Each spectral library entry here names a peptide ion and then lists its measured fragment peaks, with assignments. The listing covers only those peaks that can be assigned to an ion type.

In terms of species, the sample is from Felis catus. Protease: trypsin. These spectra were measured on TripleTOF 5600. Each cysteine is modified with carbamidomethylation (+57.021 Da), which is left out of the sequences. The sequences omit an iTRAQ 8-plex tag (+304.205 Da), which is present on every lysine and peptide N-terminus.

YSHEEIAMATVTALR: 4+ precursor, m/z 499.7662
104.054   126 "immonium M"
110.072   999 "immonium H"
112.088   92 "immonium R-17"
136.077   268 "immonium Y"
158.094   125 "y1-17"
175.121   633 "y1"
271.176   196 "y2-17"
288.204   229 "y2"
305.215   318 "cleaved tag"
359.243   322 "y3"
440.278   622 "a1"
442.278   87 "y4-18"
460.289   759 "y4"
523.275   116 "b6-18(2+)"
537.292   147 "b2-18"
555.309   247 "b2"
660.400   267 "y6"
674.354   251 "b3-18"
692.368   262 "b3"
793.420   137 "a4"
803.395   108 "b4-18"
821.394   307 "b4"
932.453   110 "b5-18"
950.454   921 "b5"
1063.526   278 "b6"
1134.570   334 "b7"
Match probability: 0.99

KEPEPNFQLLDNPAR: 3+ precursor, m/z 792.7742
158.091   369 "y1-17"
175.118   508 "y1"
229.125   355 "y4(2+)"
326.187   369 "y3-17"
343.213   259 "y3"
359.170   233 "int PNF"
369.261   354 "b1(2+)"
433.779   310 "b2(2+)"
440.223   311 "y4-17"
457.249   999 "y4"
487.234   311 "int PNFQ"
572.289   253 "y5"
685.370   213 "y6"
737.520   318 "b1"
798.460   601 "y7"
838.555   233 "a2"
846.478   199 "b9(2+)"
909.472   374 "y8-17"
1073.580   224 "y9"
1092.635   330 "b4"
1187.629   210 "y10"
1284.655   390 "y11"
1303.746   354 "b6"
Match probability: 0.99

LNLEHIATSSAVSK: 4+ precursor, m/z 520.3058
110.072   692 "immonium H"
185.130   40 "int IA"
249.099   44 "int EH-18"
251.152   48 "int HI"
267.109   86 "int EH"
305.212   180 "cleaved tag"
380.195   51 "int LEH"
390.305   32 "a1"
418.293   271 "b1"
451.317   372 "y1"
456.267   623 "b5(2+)"
494.238   32 "int NLEH"
512.810   199 "b6(2+)"
532.337   296 "b2"
538.352   682 "y2"
548.326   170 "b7(2+)"
617.432   52 "a3"
637.418   49 "y3"
645.417   337 "b3"
712.391   36 "b11-18(2+)"
746.475   82 "a4"
757.437   47 "b4-17"
774.468   999 "b4"
893.513   47 "b5-18"
911.539   173 "b5"
1178.681   126 "b8-18"
1196.695   72 "b8"
1352.765   58 "b10-18"
Match probability: 0.99

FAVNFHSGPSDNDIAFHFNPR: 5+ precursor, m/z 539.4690
158.096   184 "y1-17"
175.121   434 "y1"
255.146   443 "y2-17"
272.176   387 "y2"
305.213   564 "cleaved tag"
369.187   306 "y3-17"
386.213   203 "y3"
424.283   244 "a1"
452.278   979 "b1"
495.316   182 "a2"
523.323   519 "b2"
533.284   843 "y4"
622.392   145 "b3"
653.313   101 "y17(3+)"
670.342   999 "y5"
736.421   170 "b4"
817.399   441 "y6"
888.446   469 "y7"
898.446   101 "p(3+)"
Match probability: 0.99

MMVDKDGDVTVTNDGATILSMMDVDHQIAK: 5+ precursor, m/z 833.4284
104.055   88 "immonium M"
110.073   172 "immonium H"
215.140   136 "int TI"
253.094   158 "int DH"
266.126   128 "int HQ"
305.212   234 "cleaved tag"
408.259   108 "a1"
436.252   757 "b1"
450.784   75 "y5(2+)"
451.314   486 "y1"
522.351   589 "y2"
539.301   76 "a2"
567.291   390 "b2"
635.438   482 "y3"
666.362   208 "b3"
720.378   81 "int DKDG"
746.467   139 "y4-17"
763.491   279 "y4"
781.389   366 "b4"
900.548   336 "y5"
1015.595   95 "y6"
1065.547   101 "b14(2+)"
1213.687   130 "b5"
1229.675   66 "y8"
1328.705   326 "b6"
1360.706   130 "y9"
1491.744   157 "y10"
1500.758   999 "b8"
1578.786   429 "y11"
1599.835   311 "b9"
1672.873   80 "a10"
1682.860   577 "b10-18"
1691.885   389 "y12"
1700.871   505 "b10"
1781.946   157 "b11-18"
1782.905   63 "b11-17"
1799.934   207 "b11"
1882.969   76 "b12-18"
1906.009   64 "y14"
2187.098   78 "b15"
2341.174   154 "b17-18"
Match probability: 0.99

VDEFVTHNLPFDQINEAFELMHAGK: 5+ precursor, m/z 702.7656
110.072   819 "immonium H"
305.213   279 "cleaved tag"
365.191   107 "int HNL"
404.285   398 "b1"
451.325   231 "y1"
466.242   107 "int THNL"
488.215   245 "int PFDQ"
508.337   999 "y2"
519.305   402 "b2"
566.794   257 "b7(2+)"
579.366   536 "y3"
601.296   123 "int PFDQI"
610.328   161 "y8-17(2+)"
648.363   310 "b3"
680.367   429 "b9(2+)"
716.433   261 "y4"
795.424   575 "b4"
847.475   440 "y5"
859.953   234 "b12(2+)"
977.529   122 "b6-18"
995.525   550 "b6"
1132.576   119 "b7"
1246.650   974 "b8"
1307.728   130 "y9"
1359.745   246 "b9"
1360.755   399 "b9 M+1"
1533.776   199 "y11-17"
1550.780   142 "y11"
Match probability: 0.99